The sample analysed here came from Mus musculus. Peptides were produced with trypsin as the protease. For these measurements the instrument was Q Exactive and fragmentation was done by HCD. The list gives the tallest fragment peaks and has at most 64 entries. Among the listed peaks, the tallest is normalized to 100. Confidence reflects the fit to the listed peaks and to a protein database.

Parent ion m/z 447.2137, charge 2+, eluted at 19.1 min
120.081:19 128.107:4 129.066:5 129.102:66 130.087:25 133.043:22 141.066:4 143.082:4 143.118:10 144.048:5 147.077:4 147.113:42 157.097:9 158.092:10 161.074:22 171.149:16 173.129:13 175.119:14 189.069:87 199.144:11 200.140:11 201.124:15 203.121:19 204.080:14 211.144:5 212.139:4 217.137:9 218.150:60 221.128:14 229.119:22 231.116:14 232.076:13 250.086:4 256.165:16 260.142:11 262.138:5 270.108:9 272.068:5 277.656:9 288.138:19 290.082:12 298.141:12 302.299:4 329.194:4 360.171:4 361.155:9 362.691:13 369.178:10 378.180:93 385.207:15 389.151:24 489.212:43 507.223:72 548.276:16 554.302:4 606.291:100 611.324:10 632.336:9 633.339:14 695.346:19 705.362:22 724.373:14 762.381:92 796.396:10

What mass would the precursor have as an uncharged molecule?
The value is 892.413 Da, the product of (m/z − 1.00728) and 2.

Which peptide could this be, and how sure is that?
MGVVEC[Carbamidomethyl]AK (prob. 99%)

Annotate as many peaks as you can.
129.102: y1-H2O, 130.087: y1-NH3, 133.043: imm(C(cam)), 147.113: y1, 157.097: int(GV), 161.074: a2, 171.149: int(VV-CO), 189.069: b2, 199.144: int(VV), 200.140: y2-H2O, 201.124: y2-NH3, 204.080: int(C[Carbamidomethyl]A-CO), 218.150: y2, 229.119: int(VE), 232.076: int(C[Carbamidomethyl]A), 256.165: int(GVV), 260.142: a3, 272.068: int(EC[Carbamidomethyl]-H2O), 288.138: b3, 290.082: int(EC[Carbamidomethyl]), 360.171: y3-H2O, 361.155: y3-NH3, 378.180: y3, 385.207: int(GVVE), 389.151: int(VEC[Carbamidomethyl]), 489.212: y4-H2O, 507.223: y4, 606.291: y5, 705.362: y6, 762.381: y7

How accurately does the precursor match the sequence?
theoretical_mz=447.2146; error=-2.0 ppm.

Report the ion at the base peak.
That's y5 at m/z 606.291, in other words the last 5 residues (VECAK), charge 1+.

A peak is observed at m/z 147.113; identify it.
The identity of the m/z 147.113 peak is y1: the last residue (K), charge 1+.